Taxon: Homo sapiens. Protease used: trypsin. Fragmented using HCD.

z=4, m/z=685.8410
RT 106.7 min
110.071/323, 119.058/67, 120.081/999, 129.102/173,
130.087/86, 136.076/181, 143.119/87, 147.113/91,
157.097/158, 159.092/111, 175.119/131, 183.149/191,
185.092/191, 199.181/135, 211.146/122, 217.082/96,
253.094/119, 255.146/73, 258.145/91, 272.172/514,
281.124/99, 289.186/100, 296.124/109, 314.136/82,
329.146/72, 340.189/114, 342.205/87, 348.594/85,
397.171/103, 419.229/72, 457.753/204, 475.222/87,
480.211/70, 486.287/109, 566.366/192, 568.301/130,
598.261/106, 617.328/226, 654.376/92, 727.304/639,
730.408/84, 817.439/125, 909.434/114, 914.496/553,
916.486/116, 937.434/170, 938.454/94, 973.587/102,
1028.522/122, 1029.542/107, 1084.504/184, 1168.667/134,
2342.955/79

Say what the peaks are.
147.113 -> y1, 289.186 -> y3, 617.328 -> y6, 730.408 -> y7, 817.439 -> y8, 914.496 -> y9, 457.753 -> y9++, 1028.522 -> y10, 253.094 -> b2, 598.261 -> b5, 727.304 -> b6, 937.434 -> b8, 1084.504 -> b9, 129.102 -> y1-H2O, 130.087 -> y1-NH3, 157.097 -> internal-PS-CO, 183.149 -> internal-PL-CO, 185.092 -> internal-PS, 211.146 -> internal-PL, 217.082 -> internal-SE, 296.124 -> internal-DPT-H2O, 314.136 -> internal-DPT, 329.146 -> internal-AQE, 340.189 -> internal-EPL, 475.222 -> internal-PTFE, 110.071 -> Imm-H, 120.081 -> Imm-F

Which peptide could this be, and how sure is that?
1) HDPTFEPLFPSETTLNPSLAQEAAK | very strong

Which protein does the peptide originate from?
Sushi domain-containing protein 2 (SUSD2, Q9UGT4), residues 657 to 681.

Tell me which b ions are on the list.
b2, b5, b6, b8 and b9.